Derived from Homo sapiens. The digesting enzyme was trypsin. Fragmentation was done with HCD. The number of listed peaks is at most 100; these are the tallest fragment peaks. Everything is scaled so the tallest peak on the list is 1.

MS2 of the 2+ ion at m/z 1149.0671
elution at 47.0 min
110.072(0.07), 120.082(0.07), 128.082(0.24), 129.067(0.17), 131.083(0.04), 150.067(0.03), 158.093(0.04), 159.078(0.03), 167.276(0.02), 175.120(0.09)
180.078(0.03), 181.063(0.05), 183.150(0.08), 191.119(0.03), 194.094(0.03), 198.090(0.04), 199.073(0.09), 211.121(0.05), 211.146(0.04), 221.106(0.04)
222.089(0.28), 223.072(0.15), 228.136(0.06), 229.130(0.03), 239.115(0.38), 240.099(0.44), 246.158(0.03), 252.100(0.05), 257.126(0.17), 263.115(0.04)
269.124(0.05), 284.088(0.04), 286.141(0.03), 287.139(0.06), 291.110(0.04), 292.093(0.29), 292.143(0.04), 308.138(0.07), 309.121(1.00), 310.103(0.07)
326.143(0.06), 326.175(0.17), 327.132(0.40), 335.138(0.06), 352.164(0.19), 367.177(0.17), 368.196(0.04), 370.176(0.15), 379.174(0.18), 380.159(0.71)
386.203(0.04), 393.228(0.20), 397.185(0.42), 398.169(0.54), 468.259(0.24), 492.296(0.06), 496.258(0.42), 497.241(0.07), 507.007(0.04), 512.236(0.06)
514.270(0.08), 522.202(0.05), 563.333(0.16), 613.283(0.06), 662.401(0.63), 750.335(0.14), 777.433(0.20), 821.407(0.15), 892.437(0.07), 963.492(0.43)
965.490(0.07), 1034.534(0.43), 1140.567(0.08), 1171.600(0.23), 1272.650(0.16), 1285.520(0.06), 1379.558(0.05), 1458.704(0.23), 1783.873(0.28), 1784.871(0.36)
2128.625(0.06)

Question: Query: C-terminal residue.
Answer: Arginine, written R.

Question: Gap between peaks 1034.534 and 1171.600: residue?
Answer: A difference of 137.066 is observed; it matches histidine (H), residue mass 137.059.

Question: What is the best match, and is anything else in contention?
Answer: QQSAVPLDGETHAGEDVAVFAR, confident

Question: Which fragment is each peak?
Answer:
mz,ion
110.072,immonium H
120.082,immonium F
129.067,AG internal
131.083,SA-CO internal
158.093,y1-NH3
159.078,SA internal
175.120,y1
183.150,PL-CO internal
211.146,PL internal
229.130,a2
239.115,b2-H2O
240.099,b2-NH3
246.158,y2
257.126,b2
269.124,QSA-H2O internal
286.141,LDG internal
287.139,QSA internal
326.143,b3-H2O
326.175,PLD internal
327.132,b3-NH3
367.177,THAG internal
386.203,QSAV internal
393.228,y3
397.185,b4-H2O
398.169,b4-NH3
492.296,y4
496.258,b5-H2O
497.241,b5-NH3
512.236,PLDGE internal
514.270,b5
563.333,y5
613.283,PLDGET internal
662.401,y6
777.433,y7
892.437,y17++
963.492,y9
1034.534,y10
1140.567,precursor-NH3++
1171.600,y11
1272.650,y12
1458.704,y14
1783.873,y17
1784.871,y17 13C

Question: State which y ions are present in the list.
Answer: y1, y2, y3, y4, y5, y6, y7, y9, y10, y11, y12, y14 and y17.

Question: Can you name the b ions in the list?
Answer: b2 and b5.